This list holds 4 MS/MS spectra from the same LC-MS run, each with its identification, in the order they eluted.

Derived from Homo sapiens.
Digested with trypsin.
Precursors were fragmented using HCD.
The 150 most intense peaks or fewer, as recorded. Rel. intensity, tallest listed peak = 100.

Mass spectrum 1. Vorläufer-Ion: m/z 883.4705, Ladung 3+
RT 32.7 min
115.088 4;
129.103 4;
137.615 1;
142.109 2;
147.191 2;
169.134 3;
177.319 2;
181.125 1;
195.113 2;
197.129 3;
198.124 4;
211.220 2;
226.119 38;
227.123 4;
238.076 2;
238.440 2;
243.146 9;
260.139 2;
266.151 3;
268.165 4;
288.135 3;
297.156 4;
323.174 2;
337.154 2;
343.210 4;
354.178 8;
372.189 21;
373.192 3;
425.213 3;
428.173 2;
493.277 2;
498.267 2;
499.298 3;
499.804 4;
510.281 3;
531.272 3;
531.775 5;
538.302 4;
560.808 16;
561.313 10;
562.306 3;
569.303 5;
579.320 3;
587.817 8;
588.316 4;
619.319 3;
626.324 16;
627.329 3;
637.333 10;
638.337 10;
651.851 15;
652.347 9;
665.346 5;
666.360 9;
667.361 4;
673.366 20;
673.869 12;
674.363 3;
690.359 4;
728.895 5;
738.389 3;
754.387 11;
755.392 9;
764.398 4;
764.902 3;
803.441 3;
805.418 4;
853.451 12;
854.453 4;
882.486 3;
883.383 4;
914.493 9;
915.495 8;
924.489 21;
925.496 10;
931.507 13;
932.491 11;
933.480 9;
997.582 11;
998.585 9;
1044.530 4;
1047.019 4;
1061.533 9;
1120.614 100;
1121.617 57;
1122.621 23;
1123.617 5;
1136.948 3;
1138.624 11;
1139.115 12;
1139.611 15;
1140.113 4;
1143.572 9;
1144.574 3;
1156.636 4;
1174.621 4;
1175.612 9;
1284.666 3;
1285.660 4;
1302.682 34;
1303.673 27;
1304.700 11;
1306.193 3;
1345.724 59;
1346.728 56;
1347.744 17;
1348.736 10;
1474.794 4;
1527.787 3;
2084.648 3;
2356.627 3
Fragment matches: 343.210 is y3, 569.303 is y5, 626.324 is y6, 754.387 is y7, 853.451 is y8, 924.489 is y9, 1120.614 is y11, 560.808 is y11^2, 1345.724 is y13, 673.366 is y13^2, 1138.624 is y22^2, 243.146 is b2, 372.189 is b3, 637.333 is b6, 805.418 is b8, 933.480 is b9, 1061.533 is b10, 531.272 is b10^2, 1174.621 is b11, 587.817 is b11^2, 1302.682 is b12, 651.851 is b12^2, 1527.787 is b14, 764.398 is b14^2, 226.119 is b2-17, 354.178 is b3-18, 619.319 is b6-18, 1284.666 is b12-18, 1285.660 is b12-17, 169.134 is PV-28 internal, 195.113 is PP internal, 197.129 is PV internal, 266.151 is PPA internal, 268.165 is PVA internal, 297.156 is PAQ internal, 323.174 is PQP internal, 425.213 is PAQQ internal, 493.277 is PQPVA internal, 498.267 is QQLQ internal, 538.302 is PAQQL internal, 666.360 is PAQQLQ internal, 227.123 is b2-17+i, 373.192 is b3+i, 531.775 is b10^2+i, 561.313 is y11^2+i, 588.316 is b11^2+i, 627.329 is y6+i, 638.337 is b6+i, 652.347 is b12^2+i, 667.361 is PAQQLQ internal+i, 673.869 is y13^2+i, 755.392 is y7+i, 764.902 is b14^2+i, 854.453 is y8+i, 925.496 is y9+i, 1121.617 is y11+i, 1122.621 is y11+2i, 1123.617 is y11+3i, 1346.728 is y13+i
Top hit: NKEPPAPAQQLQPQPVAVQGPEPAR picked at isotope +1 (prob. 90%)
Explained intensity: 72%; Bond coverage: 15 of 24; Protein: Putative divalent cation/proton antiporter TMEM165 (TMEM165, Q9HC07); Residues: 43-67; Observed mass: 2647.390 Da (M+1 peak)

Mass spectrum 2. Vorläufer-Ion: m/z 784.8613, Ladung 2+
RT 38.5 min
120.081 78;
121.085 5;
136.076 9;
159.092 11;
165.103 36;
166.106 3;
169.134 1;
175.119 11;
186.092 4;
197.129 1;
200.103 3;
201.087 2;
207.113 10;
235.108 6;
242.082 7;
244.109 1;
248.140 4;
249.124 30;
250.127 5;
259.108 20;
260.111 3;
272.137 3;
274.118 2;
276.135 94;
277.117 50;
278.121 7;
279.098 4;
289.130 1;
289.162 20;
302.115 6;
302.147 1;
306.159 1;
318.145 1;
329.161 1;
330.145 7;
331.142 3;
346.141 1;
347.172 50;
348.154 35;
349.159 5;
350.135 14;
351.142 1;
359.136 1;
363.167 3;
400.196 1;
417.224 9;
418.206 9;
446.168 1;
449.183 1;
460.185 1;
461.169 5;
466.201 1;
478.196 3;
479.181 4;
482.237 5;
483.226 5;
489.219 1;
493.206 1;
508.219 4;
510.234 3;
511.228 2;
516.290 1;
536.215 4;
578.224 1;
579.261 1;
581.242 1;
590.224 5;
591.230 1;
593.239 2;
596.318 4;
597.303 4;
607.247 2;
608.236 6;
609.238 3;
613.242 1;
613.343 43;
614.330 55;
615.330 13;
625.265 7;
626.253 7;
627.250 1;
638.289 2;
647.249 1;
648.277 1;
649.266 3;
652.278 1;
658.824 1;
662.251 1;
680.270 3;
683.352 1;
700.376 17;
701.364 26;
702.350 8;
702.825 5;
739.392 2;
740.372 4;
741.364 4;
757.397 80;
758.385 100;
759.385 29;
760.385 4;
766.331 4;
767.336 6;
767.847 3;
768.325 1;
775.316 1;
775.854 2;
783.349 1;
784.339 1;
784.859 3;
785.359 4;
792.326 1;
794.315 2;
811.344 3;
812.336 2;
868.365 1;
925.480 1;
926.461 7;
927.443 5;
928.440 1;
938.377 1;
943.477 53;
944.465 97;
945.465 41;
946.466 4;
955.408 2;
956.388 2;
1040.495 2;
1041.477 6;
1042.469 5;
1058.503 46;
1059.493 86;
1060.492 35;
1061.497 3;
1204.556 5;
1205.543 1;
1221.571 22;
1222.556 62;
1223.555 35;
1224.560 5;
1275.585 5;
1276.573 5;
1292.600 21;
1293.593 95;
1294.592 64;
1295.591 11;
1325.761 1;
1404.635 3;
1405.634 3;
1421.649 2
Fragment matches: 175.119 is y1, 289.162 is y2, 418.206 is y3, 614.330 is y5, 701.364 is y6, 758.385 is y7, 944.465 is y8, 1059.493 is y9, 1222.556 is y10, 1293.593 is y11, 1421.649 is y12, 276.135 is b2, 347.172 is b3, 510.234 is b4, 625.265 is b5, 811.344 is b6, 868.365 is b7, 955.408 is b8, 272.137 is y2-17, 400.196 is y3-18, 597.303 is y5-17, 683.352 is y6-18, 740.372 is y7-18, 741.364 is y7-17, 926.461 is y8-18, 927.443 is y8-17, 1041.477 is y9-18, 1204.556 is y10-18, 1275.585 is y11-18, 1276.573 is y11-17, 638.289 is y11-18^2, 1404.635 is y12-17, 702.825 is y12-17^2, 259.108 is b2-17, 329.161 is b3-18, 330.145 is b3-17, 493.206 is b4-17, 607.247 is b5-18, 608.236 is b5-17, 794.315 is b6-17, 938.377 is b8-17, 248.140 is a2, 783.349 is a6, 775.854 is precursor-18^2, 784.859 is precursor^2, 169.134 is PV-28 internal, 197.129 is PV internal, 200.103 is QA internal, 207.113 is AY-28 internal, 235.108 is AY internal, 244.109 is WG internal, 274.118 is DW-28 internal, 279.098 is YD internal, 302.115 is DW internal, 331.142 is WGS internal, 350.135 is AYD internal, 359.136 is DWG internal, 363.167 is QAY internal, 446.168 is DWGS internal, 478.196 is QAYD internal, 536.215 is AYDW internal, 120.081 is F immonium, 136.076 is Y immonium, 159.092 is W immonium, 121.085 is F immonium+i, 260.111 is b2-17+i, 351.142 is AYD internal+i, 609.238 is b5-17+i, 615.330 is y5+i, 759.385 is y7+i, 760.385 is y7+2i, 785.359 is precursor^2+i, 928.440 is y8-17+i, 945.465 is y8+i, 946.466 is y8+2i, 1060.492 is y9+i, 1061.497 is y9+2i, 1223.555 is y10+i, 1224.560 is y10+2i, 1294.592 is y11+i, 1295.591 is y11+2i, 1405.634 is y12-17+i
Top hit: FQAYDWGSPVQ[Deamidated]NR (prob. 98%)
Explained intensity: 68%; Bond coverage: 11 of 12; Protein: Gastric triacylglycerol lipase (LIPF, P07098); Residues: 303-315; Observed mass: 1567.708 Da

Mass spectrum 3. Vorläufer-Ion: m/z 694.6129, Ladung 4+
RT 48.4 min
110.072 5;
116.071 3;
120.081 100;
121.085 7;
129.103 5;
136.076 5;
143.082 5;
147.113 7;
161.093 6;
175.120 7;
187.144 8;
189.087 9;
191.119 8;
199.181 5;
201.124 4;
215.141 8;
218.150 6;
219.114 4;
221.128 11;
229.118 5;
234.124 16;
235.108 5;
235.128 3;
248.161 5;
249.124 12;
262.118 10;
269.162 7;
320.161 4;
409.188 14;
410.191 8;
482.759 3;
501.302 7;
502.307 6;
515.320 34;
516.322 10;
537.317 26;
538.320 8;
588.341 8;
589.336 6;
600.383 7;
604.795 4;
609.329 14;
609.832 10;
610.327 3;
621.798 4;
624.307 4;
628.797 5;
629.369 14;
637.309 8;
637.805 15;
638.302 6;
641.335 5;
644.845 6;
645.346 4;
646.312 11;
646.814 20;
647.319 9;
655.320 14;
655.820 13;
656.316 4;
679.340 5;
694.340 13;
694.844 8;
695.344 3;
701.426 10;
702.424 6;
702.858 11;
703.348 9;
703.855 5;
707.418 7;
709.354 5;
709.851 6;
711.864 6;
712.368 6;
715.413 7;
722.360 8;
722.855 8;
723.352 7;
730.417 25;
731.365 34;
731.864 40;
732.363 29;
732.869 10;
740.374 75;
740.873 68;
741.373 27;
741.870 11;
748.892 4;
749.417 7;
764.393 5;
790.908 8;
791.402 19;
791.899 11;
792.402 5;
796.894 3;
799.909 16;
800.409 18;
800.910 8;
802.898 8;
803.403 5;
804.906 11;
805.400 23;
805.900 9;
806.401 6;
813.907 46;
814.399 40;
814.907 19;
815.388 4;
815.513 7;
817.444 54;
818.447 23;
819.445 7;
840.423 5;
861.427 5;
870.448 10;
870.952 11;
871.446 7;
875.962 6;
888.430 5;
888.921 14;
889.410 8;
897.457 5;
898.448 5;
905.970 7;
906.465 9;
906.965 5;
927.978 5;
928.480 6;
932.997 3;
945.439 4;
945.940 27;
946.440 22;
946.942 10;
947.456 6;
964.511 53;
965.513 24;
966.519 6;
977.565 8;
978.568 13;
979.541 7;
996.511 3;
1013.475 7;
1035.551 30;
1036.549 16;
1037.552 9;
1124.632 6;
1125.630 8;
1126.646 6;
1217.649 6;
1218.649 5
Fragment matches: 147.113 is y1, 218.150 is y2, 515.320 is y5, 629.369 is y6, 730.417 is y7, 817.444 is y8, 964.511 is y9, 482.759 is y9^2, 1035.551 is y10, 604.795 is b11^2, 655.320 is b12^2, 711.864 is b13^2, 740.374 is b14^2, 813.907 is b15^2, 870.448 is b16^2, 905.970 is b17^2, 129.103 is y1-18, 201.124 is y2-17, 646.312 is b12-18^2, 702.858 is b13-18^2, 703.348 is b13-17^2, 731.365 is b14-18^2, 731.864 is b14-17^2, 804.906 is b15-18^2, 805.400 is b15-17^2, 897.457 is b17-17^2, 161.093 is ST-28 internal, 187.144 is TI-28 internal, 189.087 is ST internal, 191.119 is AF-28 internal, 215.141 is TI internal, 219.114 is AF internal, 235.108 is FS internal, 320.161 is YVG internal, 110.072 is H immonium, 120.081 is F immonium, 136.076 is Y immonium, 121.085 is F immonium+i, 516.322 is y5+i, 646.814 is b12-18^2+i, 647.319 is b12-18^2+2i, 655.820 is b12^2+i, 703.855 is b13-17^2+i, 712.368 is b13^2+i, 732.363 is b14-17^2+i, 732.869 is b14-17^2+2i, 740.873 is b14^2+i, 741.373 is b14^2+2i, 741.870 is b14^2+3i, 805.900 is b15-17^2+i, 806.401 is b15-17^2+2i, 818.447 is y8+i, 819.445 is y8+2i, 870.952 is b16^2+i, 871.446 is b16^2+2i, 906.465 is b17^2+i, 906.965 is b17^2+2i, 965.513 is y9+i, 966.519 is y9+2i, 1036.549 is y10+i, 1037.552 is y10+2i
Top hit: QLHYVGHSQGTTIGFIAFSTNPSLAK picked at isotope +1 (prob. 90%)
Explained intensity: 59%; Bond coverage: 13 of 25; Protein: Gastric triacylglycerol lipase (LIPF, P07098); Residues: 165-190; Observed mass: 2774.422 Da (M+1 peak)

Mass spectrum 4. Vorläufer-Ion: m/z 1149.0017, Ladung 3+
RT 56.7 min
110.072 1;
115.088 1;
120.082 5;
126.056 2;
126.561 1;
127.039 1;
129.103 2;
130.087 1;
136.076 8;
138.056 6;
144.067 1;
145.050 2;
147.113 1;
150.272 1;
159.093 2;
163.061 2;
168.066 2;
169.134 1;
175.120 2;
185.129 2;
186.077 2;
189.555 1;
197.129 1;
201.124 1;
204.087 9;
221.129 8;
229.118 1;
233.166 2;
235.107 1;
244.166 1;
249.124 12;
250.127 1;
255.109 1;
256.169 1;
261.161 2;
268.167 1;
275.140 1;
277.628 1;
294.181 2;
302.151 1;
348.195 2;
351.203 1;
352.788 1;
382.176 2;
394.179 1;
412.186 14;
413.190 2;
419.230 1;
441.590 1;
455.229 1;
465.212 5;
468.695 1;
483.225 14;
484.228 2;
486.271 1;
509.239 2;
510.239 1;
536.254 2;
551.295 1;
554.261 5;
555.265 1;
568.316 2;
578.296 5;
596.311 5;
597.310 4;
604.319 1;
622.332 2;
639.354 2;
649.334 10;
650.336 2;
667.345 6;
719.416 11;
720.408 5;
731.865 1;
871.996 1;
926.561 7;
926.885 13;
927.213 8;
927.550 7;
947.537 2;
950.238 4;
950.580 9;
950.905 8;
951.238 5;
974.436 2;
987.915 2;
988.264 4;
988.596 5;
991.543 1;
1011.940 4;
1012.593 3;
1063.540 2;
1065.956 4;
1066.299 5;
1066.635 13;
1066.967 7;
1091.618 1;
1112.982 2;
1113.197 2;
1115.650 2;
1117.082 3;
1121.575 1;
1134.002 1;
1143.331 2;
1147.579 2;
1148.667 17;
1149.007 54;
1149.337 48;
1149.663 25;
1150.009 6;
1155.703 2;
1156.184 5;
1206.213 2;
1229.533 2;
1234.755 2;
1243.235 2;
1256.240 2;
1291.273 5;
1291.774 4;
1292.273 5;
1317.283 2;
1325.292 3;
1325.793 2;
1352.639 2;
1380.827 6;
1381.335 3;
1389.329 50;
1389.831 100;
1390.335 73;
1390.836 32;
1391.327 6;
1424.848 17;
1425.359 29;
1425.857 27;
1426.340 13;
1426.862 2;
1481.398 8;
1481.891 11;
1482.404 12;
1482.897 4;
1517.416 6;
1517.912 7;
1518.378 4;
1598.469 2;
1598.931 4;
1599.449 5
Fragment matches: 147.113 is y1, 294.181 is y2, 719.416 is y6, 1155.703 is y19^2, 1291.273 is y22^2, 1389.329 is y24^2, 1424.848 is y25^2, 1481.398 is y26^2, 1065.956 is y28^3, 249.124 is b2, 412.186 is b3, 483.225 is b4, 596.311 is b5, 667.345 is b6, 129.103 is y1-18, 130.087 is y1-17, 351.203 is y6-18^2, 947.537 is y8-18, 950.580 is y16-18^2, 1380.827 is y24-17^2, 394.179 is b3-18, 465.212 is b4-18, 578.296 is b5-18, 649.334 is b6-18, 221.129 is a2, 455.229 is a4, 568.316 is a5, 639.354 is a6, 1148.667 is precursor^3, 169.134 is PV-28 internal, 185.129 is AL internal, 197.129 is PV internal, 201.124 is TV internal, 233.166 is LF-28 internal, 235.107 is YA internal, 261.161 is LF internal, 268.167 is APV internal, 348.195 is YAL internal, 382.176 is FYA internal, 419.230 is YALA internal, 120.082 is F immonium, 136.076 is Y immonium, 250.127 is b2+i, 413.190 is b3+i, 484.228 is b4+i, 597.310 is b5+i, 650.336 is b6-18+i, 1066.299 is y28^3+i, 1066.635 is y28^3+2i, 1066.967 is y28^3+3i, 1149.007 is precursor^3+i, 1149.337 is precursor^3+2i, 1149.663 is precursor^3+3i, 1291.774 is y22^2+i, 1292.273 is y22^2+2i, 1381.335 is y24-17^2+i, 1389.831 is y24^2+i, 1390.335 is y24^2+2i, 1390.836 is y24^2+3i, 1425.359 is y25^2+i, 1425.857 is y25^2+2i, 1481.891 is y26^2+i, 1482.404 is y26^2+2i, 1482.897 is y26^2+3i
Top hit: TFYALAPVATVKYTKSLINKLRFVPQSLFK picked at isotope +1 (prob. 90%)
Explained intensity: 75%; Bond coverage: 10 of 29; Protein: Gastric triacylglycerol lipase (LIPF, P07098); Residues: 194-223; Observed mass: 3443.983 Da (M+1 peak)